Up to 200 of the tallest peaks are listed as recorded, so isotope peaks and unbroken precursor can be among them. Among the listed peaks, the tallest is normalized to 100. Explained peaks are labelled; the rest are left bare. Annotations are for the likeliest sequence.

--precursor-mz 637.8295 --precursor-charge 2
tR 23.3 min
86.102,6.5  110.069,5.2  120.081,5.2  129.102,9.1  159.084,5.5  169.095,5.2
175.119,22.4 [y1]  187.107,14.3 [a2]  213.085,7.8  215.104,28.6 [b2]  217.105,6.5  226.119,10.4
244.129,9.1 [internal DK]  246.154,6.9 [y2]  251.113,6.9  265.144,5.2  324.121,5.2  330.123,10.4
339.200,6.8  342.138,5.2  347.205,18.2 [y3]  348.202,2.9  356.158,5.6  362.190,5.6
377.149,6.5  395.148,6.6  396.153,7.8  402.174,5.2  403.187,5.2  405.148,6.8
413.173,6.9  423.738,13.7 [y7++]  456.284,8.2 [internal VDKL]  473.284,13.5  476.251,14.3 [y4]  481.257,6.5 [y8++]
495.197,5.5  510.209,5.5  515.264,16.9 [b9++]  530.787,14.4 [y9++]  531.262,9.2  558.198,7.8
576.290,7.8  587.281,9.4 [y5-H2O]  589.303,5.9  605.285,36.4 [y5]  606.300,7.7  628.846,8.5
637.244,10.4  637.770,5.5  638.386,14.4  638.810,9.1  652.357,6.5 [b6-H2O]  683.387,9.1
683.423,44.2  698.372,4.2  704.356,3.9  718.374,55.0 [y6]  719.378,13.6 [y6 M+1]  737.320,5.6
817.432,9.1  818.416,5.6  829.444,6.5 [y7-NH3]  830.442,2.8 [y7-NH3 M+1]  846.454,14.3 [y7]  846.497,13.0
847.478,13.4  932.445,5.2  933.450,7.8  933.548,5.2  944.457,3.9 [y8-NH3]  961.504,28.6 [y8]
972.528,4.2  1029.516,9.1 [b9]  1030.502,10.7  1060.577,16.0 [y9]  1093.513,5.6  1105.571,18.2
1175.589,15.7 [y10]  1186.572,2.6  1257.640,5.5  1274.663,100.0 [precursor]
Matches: {"VDVDKLEETAR": "confident, 99%"}
PTMs: none | Elemental formula: C53H91N15O21 | Calculated monoisotopic mass: 1273.6514 Da | Error: -5.4 ppm | Cleavages seen: 10 of 10 | Precursor neutral mass: 1273.644 Da | Residues whose order the peaks leave open: none

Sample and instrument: The sample under study is from Schistosoma haematobium. Sample details: run type: fraction series; strain: Egyptian strain; extract: OFFGEL fraction, trypsin digest; fraction: 8. Digestion was done with trypsin. MS instrument: TripleTOF 5600.